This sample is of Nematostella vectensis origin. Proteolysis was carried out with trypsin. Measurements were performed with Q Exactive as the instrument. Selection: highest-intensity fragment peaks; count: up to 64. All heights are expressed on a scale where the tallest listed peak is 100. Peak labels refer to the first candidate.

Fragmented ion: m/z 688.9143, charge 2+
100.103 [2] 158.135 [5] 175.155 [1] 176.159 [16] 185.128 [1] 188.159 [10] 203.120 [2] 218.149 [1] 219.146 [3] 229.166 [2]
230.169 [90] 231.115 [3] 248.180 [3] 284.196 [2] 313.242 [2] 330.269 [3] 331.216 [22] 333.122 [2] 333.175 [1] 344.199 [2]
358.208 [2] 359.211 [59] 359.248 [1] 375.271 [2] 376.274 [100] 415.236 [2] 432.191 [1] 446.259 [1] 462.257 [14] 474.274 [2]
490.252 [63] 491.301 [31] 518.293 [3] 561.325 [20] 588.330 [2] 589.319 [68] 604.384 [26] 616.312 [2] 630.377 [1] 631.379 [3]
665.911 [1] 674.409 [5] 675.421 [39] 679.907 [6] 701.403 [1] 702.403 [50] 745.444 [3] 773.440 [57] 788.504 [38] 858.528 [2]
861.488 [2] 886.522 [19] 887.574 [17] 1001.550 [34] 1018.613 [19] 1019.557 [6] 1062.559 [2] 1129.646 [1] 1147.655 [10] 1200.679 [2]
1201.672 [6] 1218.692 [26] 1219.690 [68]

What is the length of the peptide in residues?
8 amino acid residues.

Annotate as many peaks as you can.
376.274 y1, 230.169 tag ion, 589.319 b3, 490.252 b2, 359.211 b1, 773.440 b5, 702.403 b4, 675.421 y4, 788.504 y5, 1001.550 b7, 491.301 y2, 604.384 y3, 331.216 a1, 561.325 a3, 886.522 b6, 1018.613 y7, 887.574 y6, 462.257 a2, 679.907 precursor-H2O(2+), 674.409 a4, 231.115 MV internal, 745.444 a5, 474.274 y2-NH3, 415.236 MVLA internal, 203.120 MV-CO internal, 858.528 a6, 344.199 MVL internal, 284.196 VLA internal, 359.248 y1-NH3, 185.128 LA internal

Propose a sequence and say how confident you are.
(tmt)-EMVLAIDK(tmt) (very high)

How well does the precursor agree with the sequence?
Calculated m/z 688.9148 implies an error of -0.7 ppm.